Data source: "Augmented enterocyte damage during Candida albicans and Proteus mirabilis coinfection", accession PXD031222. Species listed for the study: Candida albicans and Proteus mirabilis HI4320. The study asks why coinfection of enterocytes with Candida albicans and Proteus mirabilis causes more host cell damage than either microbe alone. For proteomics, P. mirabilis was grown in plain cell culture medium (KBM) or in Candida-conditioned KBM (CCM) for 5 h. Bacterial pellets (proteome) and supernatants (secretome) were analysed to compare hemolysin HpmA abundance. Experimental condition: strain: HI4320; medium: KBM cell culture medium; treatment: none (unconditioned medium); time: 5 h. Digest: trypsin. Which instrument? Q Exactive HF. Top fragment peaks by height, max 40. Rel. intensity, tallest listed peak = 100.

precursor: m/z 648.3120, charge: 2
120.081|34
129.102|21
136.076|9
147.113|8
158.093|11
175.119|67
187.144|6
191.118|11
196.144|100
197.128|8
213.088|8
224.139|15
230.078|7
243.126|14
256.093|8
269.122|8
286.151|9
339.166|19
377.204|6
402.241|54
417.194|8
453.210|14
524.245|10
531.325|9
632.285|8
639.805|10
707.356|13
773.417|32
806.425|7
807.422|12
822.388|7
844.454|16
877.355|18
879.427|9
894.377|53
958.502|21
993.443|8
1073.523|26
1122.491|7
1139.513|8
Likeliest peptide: RMENTFDVQR, probability 99%
Calculated monoisotopic mass: 1294.6088 Da | Explained intensity: 42% | Backbone bonds with an ion: 6 of 9 | Protein: Ribosomal RNA large subunit methyltransferase K/L (rlmL, B4EVC6) | Position in protein: 623-632 | Species: Proteus mirabilis | Stretches of unproven order: M2-E3, N4-T5, F6-D7
Ion assignments: 175.12 y1 | 402.24 y3 | 879.43 y7 | 1139.51 y9 | 417.19 b3 | 632.29 b5 | 894.38 b7 | 993.44 b8 | 158.09 y1-17 | 286.15 y2-17 | 1122.49 y9-17 | 877.36 b7-17 | 639.81 precursor-17(2+) | 120.08 imm(F)